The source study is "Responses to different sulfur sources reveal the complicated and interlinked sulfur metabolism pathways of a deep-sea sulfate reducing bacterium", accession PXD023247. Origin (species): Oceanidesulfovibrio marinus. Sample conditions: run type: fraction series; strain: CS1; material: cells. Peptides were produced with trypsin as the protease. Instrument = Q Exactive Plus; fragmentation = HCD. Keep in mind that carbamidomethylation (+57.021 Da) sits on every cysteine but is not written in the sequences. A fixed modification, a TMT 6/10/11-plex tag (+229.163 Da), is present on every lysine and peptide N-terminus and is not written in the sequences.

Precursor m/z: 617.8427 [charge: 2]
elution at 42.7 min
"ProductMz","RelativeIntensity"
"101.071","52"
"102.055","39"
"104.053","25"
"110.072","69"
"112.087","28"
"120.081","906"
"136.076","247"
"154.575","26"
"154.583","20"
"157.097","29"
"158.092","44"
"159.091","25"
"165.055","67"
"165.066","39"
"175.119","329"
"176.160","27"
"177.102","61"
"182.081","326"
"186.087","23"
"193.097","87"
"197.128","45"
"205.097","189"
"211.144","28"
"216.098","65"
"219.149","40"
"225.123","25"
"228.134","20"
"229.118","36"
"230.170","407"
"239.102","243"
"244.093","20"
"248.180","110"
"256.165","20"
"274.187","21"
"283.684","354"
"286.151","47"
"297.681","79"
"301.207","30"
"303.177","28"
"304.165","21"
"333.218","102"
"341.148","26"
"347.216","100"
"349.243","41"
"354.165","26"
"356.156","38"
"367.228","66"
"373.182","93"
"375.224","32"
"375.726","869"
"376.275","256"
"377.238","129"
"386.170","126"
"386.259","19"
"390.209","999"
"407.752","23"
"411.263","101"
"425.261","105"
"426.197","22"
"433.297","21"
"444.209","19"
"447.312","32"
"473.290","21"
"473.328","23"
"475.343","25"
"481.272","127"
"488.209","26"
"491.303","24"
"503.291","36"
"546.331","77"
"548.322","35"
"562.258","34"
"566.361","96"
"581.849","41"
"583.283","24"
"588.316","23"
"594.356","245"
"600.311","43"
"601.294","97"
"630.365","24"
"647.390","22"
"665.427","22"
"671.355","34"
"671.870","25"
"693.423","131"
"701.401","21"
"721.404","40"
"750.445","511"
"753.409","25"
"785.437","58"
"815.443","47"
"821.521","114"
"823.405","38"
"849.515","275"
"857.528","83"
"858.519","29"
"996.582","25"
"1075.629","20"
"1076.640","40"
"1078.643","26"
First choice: HGGIVGVFGY, confident
Chemical formula: C56[13C]4H88N13[15N]O14
Theoretical neutral mass: 1233.6709 Da
Precursor error: -0.0 ppm
Share of listed intensity explained: 53%
Backbone bonds with an ion: 8 of 9
Protein: Dissimilatory-type sulfite reductase subunit alpha (dsrA, A0A6P1ZMT0)
Position in protein: 67-76
Neutral mass: 1233.671 Da
Assignments:
m/z 110.07: H immonium
m/z 120.08: F immonium
m/z 136.08: Y immonium
m/z 157.10: internal-VG
m/z 177.10: internal-FG-CO
m/z 182.08: y1+
m/z 205.10: internal-FG
m/z 228.13: internal-GGI
m/z 230.17: intact tag
m/z 239.10: y2+
m/z 256.17: internal-VGV
m/z 304.17: internal-GVF
m/z 347.22: b5++
m/z 367.23: b1+
m/z 375.73: b6++
m/z 386.17: y3+
m/z 425.26: b7++
m/z 481.27: b3+
m/z 566.36: a4+
m/z 594.36: b4+
m/z 665.43: a5+
m/z 693.42: b5+
m/z 750.45: b6+
m/z 821.52: a7+
m/z 849.52: b7+
m/z 996.58: b8+